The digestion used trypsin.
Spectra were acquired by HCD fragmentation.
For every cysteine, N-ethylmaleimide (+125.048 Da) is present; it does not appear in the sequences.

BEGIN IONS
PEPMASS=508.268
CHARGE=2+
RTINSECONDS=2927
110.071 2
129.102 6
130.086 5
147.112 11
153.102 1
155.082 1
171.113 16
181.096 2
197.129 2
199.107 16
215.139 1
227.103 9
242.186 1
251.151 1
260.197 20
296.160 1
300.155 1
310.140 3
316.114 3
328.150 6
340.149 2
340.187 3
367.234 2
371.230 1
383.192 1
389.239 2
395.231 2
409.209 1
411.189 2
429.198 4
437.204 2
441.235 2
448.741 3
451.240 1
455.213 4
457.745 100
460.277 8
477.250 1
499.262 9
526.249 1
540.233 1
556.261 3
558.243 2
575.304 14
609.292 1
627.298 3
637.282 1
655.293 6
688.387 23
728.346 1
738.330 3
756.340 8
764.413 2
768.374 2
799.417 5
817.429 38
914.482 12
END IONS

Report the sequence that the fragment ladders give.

The precursor is at m/z 508.268, its charge is 2+, and its neutral mass is 1014.521 Da.

We read the y series from the C-terminus, starting from water plus a proton (19.018):
y1 147.112: +128.094 = K
y2 260.197: +113.085 = L/I
y3 389.239: +129.042 = E
y4 460.277: +71.038 = A
y5 575.304: +115.027 = D
y6 688.387: +113.083 = L/I
y7 817.429: +129.042 = E
y8 914.482: +97.053 = P
Last y ion to whole peptide (MH+): 101.05 = T

b-ion ladder, read starting at the N-terminus, from a single proton (1.007):
b2 199.107: +198.100 = tentatively P + T, order unknown
b3 328.150: +129.043 = E
b4 441.235: +113.085 = L/I
b5 556.261: +115.026 = D
b6 627.298: +71.037 = A
b7 756.340: +129.042 = E
Last b ion to MH+ minus water: 241.18 = tentatively K + L/I, order unknown

The peptide assignment is TPELDAEIK, for which the calculated mass is 1014.523 Da. Telling L from I takes more than these masses.

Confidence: 99%
Assigned peaks: y(1) +K at 147.11 | y(2) +I at 260.20 | y(3) +E at 389.24 | y(4) +A at 460.28 | y(5) +D at 575.30 | y(6) +L at 688.39 | y(7) +E at 817.43 | y(8) +P at 914.48 | y(8)++ at 457.75 | b(2) +TP at 199.11 | b(3) +E at 328.15 | b(4) +L at 441.24 | b(5) +D at 556.26 | b(6) +A at 627.30 | b(7) +E at 756.34 | y(1)-H2O at 129.10 | y(1)-NH3 at 130.09 | y(2)-H2O at 242.19 | y(3)-H2O at 371.23 | y(7)-H2O at 799.42 | y(8)-H2O++ at 448.74 | b(2)-H2O at 181.10 | b(3)-H2O at 310.14 | b(6)-H2O at 609.29 | b(7)-H2O at 738.33 | a(2) at 171.11 | a(3) at 300.16 | a(7) at 728.35 | prec-H2O++ at 499.26 | internal PE at 227.10 | internal DAE at 316.11 | internal PEL at 340.19 | internal ELDA at 429.20 | internal PELD at 455.21 | internal PELDA at 526.25 | internal PELDAE at 655.29